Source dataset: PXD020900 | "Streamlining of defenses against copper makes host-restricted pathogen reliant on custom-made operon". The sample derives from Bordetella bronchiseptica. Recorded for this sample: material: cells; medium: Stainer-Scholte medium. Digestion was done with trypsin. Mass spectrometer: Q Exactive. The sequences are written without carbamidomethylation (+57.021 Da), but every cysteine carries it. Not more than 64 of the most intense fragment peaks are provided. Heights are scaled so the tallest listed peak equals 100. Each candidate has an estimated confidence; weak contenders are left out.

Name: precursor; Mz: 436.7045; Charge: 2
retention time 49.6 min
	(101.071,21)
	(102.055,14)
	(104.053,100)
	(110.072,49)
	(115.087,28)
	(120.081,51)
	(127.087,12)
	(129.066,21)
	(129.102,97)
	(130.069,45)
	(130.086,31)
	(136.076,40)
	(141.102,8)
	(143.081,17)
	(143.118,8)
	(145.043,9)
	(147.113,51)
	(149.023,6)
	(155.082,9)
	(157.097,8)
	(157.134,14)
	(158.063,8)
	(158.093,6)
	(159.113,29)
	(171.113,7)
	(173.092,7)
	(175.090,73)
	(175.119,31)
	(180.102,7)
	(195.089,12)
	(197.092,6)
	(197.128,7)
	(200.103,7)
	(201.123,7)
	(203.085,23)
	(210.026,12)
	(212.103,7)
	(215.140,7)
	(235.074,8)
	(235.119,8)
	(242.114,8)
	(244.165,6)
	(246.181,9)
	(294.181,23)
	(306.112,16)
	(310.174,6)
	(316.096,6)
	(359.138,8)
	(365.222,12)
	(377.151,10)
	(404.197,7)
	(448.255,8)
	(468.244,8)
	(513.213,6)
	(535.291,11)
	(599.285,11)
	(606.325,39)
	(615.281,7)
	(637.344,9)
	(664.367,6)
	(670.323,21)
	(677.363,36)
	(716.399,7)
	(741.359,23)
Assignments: imm. M (104.053); imm. F (120.081); y1-H2O (129.102); y1-NH3 (130.086); y1 (147.113); a2 (175.090); b2 (203.085); y2 (294.181); internal ASM[Oxidation] (306.112); y3 (365.222); internal AASM[Oxidation] (377.151); y4-CH4SO (448.255); y5-CH4SO (535.291); y5 (599.285); y6-CH4SO (606.325); y6 (670.323); y7-CH4SO (677.363); y7 (741.359)
Matches:
#1 MAASM[Oxidation]AFK (very high, 99%)
Modifications: oxidation on M5
Formula: C37H61N9O11S2
Theoretical neutral mass: 871.3932 Da
Precursor error: +1.4 ppm
Residues whose order the peaks leave open: S4-M5